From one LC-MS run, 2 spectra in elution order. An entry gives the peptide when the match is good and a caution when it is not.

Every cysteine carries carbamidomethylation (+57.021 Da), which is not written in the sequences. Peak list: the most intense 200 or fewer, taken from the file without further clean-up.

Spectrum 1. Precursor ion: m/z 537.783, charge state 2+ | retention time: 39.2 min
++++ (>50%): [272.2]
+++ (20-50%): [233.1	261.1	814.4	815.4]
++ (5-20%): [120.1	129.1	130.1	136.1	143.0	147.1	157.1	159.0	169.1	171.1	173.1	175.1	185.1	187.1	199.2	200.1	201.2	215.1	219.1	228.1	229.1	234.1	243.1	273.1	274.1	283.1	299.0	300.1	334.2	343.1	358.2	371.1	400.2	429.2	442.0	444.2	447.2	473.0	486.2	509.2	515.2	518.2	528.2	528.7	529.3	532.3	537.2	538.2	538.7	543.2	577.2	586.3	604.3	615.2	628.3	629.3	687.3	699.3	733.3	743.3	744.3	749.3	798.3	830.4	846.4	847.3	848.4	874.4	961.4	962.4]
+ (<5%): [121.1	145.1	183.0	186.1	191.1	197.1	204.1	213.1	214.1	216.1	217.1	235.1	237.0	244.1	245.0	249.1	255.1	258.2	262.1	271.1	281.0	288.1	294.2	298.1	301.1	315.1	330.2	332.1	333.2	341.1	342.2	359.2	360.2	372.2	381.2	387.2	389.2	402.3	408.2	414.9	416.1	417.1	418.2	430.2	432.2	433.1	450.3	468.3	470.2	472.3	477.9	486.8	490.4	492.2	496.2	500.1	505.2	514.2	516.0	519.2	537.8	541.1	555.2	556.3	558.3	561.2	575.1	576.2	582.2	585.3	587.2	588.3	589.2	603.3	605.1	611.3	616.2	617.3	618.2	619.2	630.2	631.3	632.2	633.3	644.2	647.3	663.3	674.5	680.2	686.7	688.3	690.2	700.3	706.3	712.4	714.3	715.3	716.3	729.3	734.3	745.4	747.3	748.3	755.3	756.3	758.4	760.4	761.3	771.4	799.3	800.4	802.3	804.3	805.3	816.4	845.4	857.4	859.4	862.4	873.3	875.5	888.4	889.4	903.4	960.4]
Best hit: unknown

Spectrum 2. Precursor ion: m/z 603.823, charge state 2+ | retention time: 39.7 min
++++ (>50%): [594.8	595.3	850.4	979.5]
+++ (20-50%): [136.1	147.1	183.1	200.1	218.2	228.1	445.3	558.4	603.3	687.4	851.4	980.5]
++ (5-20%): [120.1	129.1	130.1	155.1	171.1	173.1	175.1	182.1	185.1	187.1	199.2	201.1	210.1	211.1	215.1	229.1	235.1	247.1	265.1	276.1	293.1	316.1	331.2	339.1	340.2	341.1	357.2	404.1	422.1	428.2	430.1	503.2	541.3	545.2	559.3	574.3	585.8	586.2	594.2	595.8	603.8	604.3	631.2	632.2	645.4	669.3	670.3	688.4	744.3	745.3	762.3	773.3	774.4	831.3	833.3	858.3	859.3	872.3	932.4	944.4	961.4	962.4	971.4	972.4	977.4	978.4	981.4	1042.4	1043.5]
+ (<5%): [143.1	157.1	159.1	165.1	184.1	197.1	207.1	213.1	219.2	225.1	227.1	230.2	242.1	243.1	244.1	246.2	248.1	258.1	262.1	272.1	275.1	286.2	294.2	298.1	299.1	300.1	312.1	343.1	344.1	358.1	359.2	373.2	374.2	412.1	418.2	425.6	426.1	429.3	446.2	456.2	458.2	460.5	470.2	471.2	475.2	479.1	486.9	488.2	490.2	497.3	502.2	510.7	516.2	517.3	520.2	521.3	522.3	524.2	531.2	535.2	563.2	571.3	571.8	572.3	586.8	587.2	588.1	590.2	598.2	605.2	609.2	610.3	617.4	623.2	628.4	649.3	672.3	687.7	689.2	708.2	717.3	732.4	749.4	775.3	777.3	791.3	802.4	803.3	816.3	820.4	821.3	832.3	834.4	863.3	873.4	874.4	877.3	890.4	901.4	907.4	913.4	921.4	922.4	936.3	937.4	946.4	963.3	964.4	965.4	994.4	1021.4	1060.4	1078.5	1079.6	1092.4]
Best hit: QVEYELNLAK (very high)
Ion assignments:
147.1 → y1
218.2 → y2
331.2 → y3
445.3 → y4
558.4 → y5
687.4 → y6
850.4 → y7
979.5 → y8
228.1 → b2
357.2 → b3
520.2 → b4
649.3 → b5
762.3 → b6
129.1 → y1-H2O
669.3 → y6-H2O
210.1 → b2-H2O
211.1 → b2-NH3
339.1 → b3-H2O
502.2 → b4-H2O
503.2 → b4-NH3
631.2 → b5-H2O
744.3 → b6-H2O
858.3 → b7-H2O
971.4 → b8-H2O
200.1 → a2
594.8 → precursor-H2O++
136.1 → imm. Y
358.1 → b3 13C
446.2 → y4 13C
559.3 → y5 13C
851.4 → y7 13C
859.3 → b7-H2O 13C
980.5 → y8 13C

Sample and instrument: Experimental condition: organism: marine plankton community; material: filtered near-surface seawater particles. Digestion protease: trypsin. The instrument used was Orbitrap Fusion. The fragment scans are low resolution (about ±0.5 m/z).